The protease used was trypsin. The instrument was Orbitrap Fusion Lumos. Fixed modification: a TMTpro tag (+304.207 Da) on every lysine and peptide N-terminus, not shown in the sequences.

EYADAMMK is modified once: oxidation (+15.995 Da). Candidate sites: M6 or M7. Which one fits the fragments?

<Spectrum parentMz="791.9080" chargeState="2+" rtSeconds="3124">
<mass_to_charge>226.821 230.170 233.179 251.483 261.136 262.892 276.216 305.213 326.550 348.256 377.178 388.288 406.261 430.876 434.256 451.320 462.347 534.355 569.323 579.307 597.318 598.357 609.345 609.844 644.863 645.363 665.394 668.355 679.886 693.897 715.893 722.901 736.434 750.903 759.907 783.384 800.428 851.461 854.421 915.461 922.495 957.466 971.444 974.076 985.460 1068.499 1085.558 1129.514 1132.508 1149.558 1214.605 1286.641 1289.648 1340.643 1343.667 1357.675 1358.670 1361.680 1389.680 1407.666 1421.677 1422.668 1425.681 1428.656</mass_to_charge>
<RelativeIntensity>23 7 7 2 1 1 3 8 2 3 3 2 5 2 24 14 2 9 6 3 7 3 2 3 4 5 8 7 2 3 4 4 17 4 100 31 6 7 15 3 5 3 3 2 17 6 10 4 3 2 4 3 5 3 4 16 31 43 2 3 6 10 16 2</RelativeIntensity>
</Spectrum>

M7 fits y2 at 598.357 and b6 at 985.460; the alternative, M6, fails to. It is on M7, making the peptide EYADAMM[+15.9949]K.

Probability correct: 99%
Peaks accounted for: 305.213 (cleaved tag), 406.261 (a1), 434.256 (b1), 451.320 (y1), 534.355 (y2-CH4SO), 569.323 (a2), 579.307 (b2-H2O), 597.318 (b2), 598.357 (y2), 665.394 (y3-CH4SO), 668.355 (b3), 736.434 (y4-CH4SO), 759.907 (precursor-CH4SO 2+), 783.384 (b4), 800.428 (y4), 851.461 (y5-CH4SO), 854.421 (b5), 915.461 (y5), 922.495 (y6-CH4SO), 957.466 (a6), 985.460 (b6), 1068.499 (b7-CH4SO), 1085.558 (y7-CH4SO), 1149.558 (y7)